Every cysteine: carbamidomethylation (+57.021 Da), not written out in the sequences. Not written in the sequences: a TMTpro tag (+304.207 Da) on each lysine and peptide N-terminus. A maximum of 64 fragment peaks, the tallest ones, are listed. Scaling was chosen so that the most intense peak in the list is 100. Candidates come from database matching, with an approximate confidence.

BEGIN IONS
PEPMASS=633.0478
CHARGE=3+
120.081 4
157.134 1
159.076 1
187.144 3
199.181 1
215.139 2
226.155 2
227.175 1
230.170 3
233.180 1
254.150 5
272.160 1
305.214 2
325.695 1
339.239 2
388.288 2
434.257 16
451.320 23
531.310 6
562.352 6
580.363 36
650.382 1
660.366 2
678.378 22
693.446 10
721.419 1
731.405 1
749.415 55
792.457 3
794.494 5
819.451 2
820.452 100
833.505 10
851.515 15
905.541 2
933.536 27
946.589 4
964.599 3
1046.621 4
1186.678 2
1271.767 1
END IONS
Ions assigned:
| m/z | ion |
|---|---|
| 120.081 | imm(F) |
| 159.076 | internal GT |
| 187.144 | internal TL-CO |
| 199.181 | internal IL-CO |
| 215.139 | internal TL |
| 227.175 | internal IL |
| 254.150 | internal LGT-H2O |
| 272.160 | internal LGT |
| 305.214 | whole tag |
| 434.257 | b1 |
| 451.320 | y1 |
| 531.310 | b2 |
| 562.352 | y2-H2O |
| 580.363 | y2 |
| 650.382 | a3 |
| 660.366 | b3-H2O |
| 678.378 | b3 |
| 693.446 | y3 |
| 721.419 | a4 |
| 731.405 | b4-H2O |
| 749.415 | b4 |
| 792.457 | a5 |
| 794.494 | y4 |
| 820.452 | b5 |
| 833.505 | y5-H2O |
| 851.515 | y5 |
| 905.541 | a6 |
| 933.536 | b6 |
| 946.589 | y6-H2O |
| 964.599 | y6 |
| 1046.621 | b7 |
| 1186.678 | b9-H2O |
Candidate: EPFAAILGTLEK
Posterior probability: 99%
Modified residues: only the fixed ones | Calculated mass: 1896.1217 Da | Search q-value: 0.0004 | Protein match: NAD(P)H-hydrate epimerase (NAXE, A0A9F2RA90) | Location: 242-253 | Species: Python bivittatus | Order not fixed by the main ion series: none

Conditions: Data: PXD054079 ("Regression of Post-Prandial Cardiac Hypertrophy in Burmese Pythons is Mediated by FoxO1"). The biological material was derived from Python bivittatus. Conditions of this sample: material: heart ventricle tissue; mixed: pooled feeding timepoints (TMT multiplex). Digestion protease: trypsin. Measured on Q Exactive HF-X. Fragments with a clear isotope pattern were recalculated as singly charged ions.